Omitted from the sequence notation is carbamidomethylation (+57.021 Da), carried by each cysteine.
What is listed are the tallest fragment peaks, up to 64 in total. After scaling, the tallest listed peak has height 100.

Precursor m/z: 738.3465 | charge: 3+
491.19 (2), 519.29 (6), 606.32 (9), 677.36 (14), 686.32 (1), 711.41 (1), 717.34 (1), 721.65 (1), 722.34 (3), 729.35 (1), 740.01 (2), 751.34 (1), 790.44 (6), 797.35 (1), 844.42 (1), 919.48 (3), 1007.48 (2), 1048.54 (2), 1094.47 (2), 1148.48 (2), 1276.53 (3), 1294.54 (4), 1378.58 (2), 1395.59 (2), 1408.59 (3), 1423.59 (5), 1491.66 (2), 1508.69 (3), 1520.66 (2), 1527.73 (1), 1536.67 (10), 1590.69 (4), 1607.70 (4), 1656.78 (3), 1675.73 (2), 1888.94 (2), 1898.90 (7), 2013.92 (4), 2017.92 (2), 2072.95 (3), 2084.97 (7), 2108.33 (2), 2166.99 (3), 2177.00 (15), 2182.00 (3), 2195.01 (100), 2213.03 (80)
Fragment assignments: 2213.03 [parent], 677.36 [y7], 1536.67 [b13], 606.32 [y6], 1898.90 [y17], 2084.97 [y19], 790.44 [y8], 519.29 [y5], 1423.59 [b12], 1294.54 [b11], 2013.92 [y18], 1590.69 [b14-NH3], 1607.70 [b14], 919.48 [y9], 1656.78 [y15], 1508.69 [a13], 1276.53 [b11-H2O], 491.19 [b8++], 1048.54 [y10], 1148.48 [b10-NH3], 1395.59 [a12], 1094.47 [b9], 1007.48 [y18++]
Peptide matches: {"QADLEKEELAEELASSLSGR plus a calcium ion in place of two protons (+37.947 Da), site not determined": "fairly high"}
Protein match: Myosin-11 (Myh11, O08638)
Observed mass: 2212.018 Da

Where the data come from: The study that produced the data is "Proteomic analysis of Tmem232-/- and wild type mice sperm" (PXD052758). Species of origin: Mus musculus. Experimental condition: material: sperm from caudal epididymis; time: 8 weeks old; multiplexed genotypes: Tmem232 knockout and wild type. The enzyme used for digestion was trypsin. The mass spectrometer was timsTOF Pro. Fragment peaks have been charge-reduced to 1+ wherever their charge could be determined.